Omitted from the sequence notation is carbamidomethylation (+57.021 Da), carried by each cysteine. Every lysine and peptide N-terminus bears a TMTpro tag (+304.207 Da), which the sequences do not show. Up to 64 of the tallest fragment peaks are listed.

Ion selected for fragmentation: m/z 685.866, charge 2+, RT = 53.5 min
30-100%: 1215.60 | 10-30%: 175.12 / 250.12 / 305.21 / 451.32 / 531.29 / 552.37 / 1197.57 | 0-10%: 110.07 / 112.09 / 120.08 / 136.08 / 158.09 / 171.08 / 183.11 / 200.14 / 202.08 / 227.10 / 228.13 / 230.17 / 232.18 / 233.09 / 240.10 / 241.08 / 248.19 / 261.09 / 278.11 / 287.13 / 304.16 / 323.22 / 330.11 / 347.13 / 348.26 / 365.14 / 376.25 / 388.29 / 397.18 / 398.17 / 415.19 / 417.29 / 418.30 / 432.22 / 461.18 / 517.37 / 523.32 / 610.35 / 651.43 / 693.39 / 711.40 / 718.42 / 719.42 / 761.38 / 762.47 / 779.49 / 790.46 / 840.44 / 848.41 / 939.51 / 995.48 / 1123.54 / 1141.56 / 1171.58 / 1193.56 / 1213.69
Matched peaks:
175.12 → y1
304.16 → y2
432.22 → y3
531.29 → y4
761.38 → y6
848.41 → y7
995.48 → y8
376.25 → b1
523.32 → b2
610.35 → b3
711.40 → b4
840.44 → b5
939.51 → b6
158.09 → y1-NH3
287.13 → y2-NH3
415.19 → y3-NH3
693.39 → b4-H2O
348.26 → a1
112.09 → imm. R-NH3
120.08 → imm. F
305.21 → tag ion
Likeliest peptide: AFSTEVQER (confidence 99%)
Molecular formula: C53[13C]7H96N14[15N]2O20
Calculated mass: 1369.7162 Da
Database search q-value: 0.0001
Taxon: Mus musculus
Observed mass: 1369.717 Da

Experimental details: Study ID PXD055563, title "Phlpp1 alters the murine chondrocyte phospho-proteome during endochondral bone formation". Sample origin: Mus musculus. The sample: material: chondrocytes; extract: total protein (unenriched); fraction: 10. The protease here was trypsin. Measurements were performed with Orbitrap Fusion Lumos as the instrument.